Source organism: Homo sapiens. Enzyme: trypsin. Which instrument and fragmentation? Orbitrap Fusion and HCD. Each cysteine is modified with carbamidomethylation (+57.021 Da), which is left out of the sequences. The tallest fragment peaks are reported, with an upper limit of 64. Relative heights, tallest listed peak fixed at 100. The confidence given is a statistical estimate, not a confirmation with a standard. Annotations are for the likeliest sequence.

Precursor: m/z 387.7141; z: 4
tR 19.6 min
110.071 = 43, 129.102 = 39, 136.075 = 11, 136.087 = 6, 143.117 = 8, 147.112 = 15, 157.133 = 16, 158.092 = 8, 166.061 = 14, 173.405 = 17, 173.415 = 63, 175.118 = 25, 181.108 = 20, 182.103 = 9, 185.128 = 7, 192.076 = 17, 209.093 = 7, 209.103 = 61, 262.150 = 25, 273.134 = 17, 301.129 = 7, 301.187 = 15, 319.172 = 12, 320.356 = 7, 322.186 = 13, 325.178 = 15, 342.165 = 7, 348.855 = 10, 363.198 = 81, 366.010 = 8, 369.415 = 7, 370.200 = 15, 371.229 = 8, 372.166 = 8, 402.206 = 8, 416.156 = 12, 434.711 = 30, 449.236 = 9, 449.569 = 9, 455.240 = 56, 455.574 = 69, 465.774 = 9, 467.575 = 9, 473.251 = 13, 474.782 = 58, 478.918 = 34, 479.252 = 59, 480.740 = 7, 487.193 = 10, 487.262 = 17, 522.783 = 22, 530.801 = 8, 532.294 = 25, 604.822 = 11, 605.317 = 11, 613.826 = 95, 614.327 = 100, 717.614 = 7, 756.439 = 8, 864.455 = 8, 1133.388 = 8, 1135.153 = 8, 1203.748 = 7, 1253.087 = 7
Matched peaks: {"imm(H)": 110.071, "imm(Y)": 136.075, "a2": 157.133, "y1-17": 158.092, "y1": 175.118, "y3(2+)": 182.103, "b2": 185.128, "y2": 262.150, "b3": 322.186, "y3": 363.198, "int. AHY": 372.166, "int. HYN(+0.98)": 416.156, "y11(3+)": 455.240, "y11(3+)+i": 455.574, "y8-18(2+)": 465.774, "y8(2+)": 474.782, "y12(3+)": 478.918, "int. AHYN(+0.98)": 487.193, "int. N(+0.98)KRS": 487.262, "y9(2+)": 532.294, "y10-18(2+)": 604.822, "y10-17(2+)": 605.317, "y10(2+)": 613.826, "y10(2+)+i": 614.327}
ID: LAHYN(+0.98)KRSTITSR
Confidence: firm, 99%
Elemental formula: C66H110N22O21 | Bonds covered: 8 of 12 | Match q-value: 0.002 | Observed mass: 1546.827 Da | Stretches of unproven order: K6-I10